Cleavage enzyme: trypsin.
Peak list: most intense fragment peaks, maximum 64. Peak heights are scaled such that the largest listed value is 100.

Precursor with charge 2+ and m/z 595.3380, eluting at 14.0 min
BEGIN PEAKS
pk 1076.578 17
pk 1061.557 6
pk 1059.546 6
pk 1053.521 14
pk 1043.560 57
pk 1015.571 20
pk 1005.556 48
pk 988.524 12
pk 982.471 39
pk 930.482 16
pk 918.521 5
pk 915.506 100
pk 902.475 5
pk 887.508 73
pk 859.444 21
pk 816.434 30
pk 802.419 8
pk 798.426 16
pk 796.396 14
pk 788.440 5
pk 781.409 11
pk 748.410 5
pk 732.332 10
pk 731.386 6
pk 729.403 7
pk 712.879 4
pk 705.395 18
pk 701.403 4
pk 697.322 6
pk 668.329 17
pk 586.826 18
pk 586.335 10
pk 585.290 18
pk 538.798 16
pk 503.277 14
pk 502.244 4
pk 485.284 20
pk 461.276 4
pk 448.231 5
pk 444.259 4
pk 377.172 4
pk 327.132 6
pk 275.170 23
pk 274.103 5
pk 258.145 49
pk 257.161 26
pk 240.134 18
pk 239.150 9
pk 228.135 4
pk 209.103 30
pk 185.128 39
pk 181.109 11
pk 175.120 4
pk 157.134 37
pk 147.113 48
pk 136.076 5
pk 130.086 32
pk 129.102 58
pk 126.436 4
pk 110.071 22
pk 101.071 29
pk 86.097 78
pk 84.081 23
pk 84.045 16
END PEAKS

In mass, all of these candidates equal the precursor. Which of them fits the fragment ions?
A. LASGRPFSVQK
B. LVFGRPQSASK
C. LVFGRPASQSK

Answer: A

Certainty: firm, 99%
Labelled peaks: 147.11 y1, 275.17 y2, 461.28 y4, 705.40 y6, 918.52 y8, 1005.56 y9, 503.28 y9^2, 1076.58 y10, 538.80 y10^2, 185.13 b2, 485.28 b5, 729.40 b7, 816.43 b8, 915.51 b9, 1043.56 b10, 129.10 y1-18, 130.09 y1-17, 257.16 y2-18, 258.15 y2-17, 988.52 y9-17, 1059.55 y10-17, 798.43 b8-18, 157.13 a2, 788.44 a8, 887.51 a9, 1015.57 a10, 586.34 p-18^2, 586.83 p-17^2, 228.14 internal VQ, 84.05 immonium Q-17, 84.08 immonium K-17, 86.10 immonium L/I, 101.07 immonium Q